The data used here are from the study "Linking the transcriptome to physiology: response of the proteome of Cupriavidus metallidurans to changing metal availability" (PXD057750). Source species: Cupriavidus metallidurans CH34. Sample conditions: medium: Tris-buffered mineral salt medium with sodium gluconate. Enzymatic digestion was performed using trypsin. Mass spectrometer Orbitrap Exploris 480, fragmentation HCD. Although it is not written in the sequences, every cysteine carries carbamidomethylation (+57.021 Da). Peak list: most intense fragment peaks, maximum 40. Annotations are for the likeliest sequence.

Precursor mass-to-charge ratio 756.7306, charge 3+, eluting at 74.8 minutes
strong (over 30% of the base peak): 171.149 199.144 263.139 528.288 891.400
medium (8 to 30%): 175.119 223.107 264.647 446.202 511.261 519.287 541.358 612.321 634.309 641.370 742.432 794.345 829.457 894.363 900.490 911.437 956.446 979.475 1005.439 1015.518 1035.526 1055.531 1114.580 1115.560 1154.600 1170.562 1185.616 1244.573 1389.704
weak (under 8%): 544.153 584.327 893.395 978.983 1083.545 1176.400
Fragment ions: {"y1+": 175.119, "y5+": 528.288, "y5++": 264.647, "y6+": 641.370, "y7+": 742.432, "y8+": 829.457, "y9+": 900.490, "y10+": 1015.518, "y11+": 1114.580, "y12+": 1185.616, "y14+": 1389.704, "y19++": 978.983, "y20++": 1035.526, "b2+": 199.144, "b10+": 1083.545, "b11+": 1154.600, "y5-NH3+": 511.261, "a2+": 171.149}
Best hit: VVITSQNHGFAVDASTLPANAR
How sure: 0.99
Theoretical neutral mass: 2267.1658 Da; Intensity explained: 58%; Organism: Cupriavidus metallidurans; Observed mass: 2267.170 Da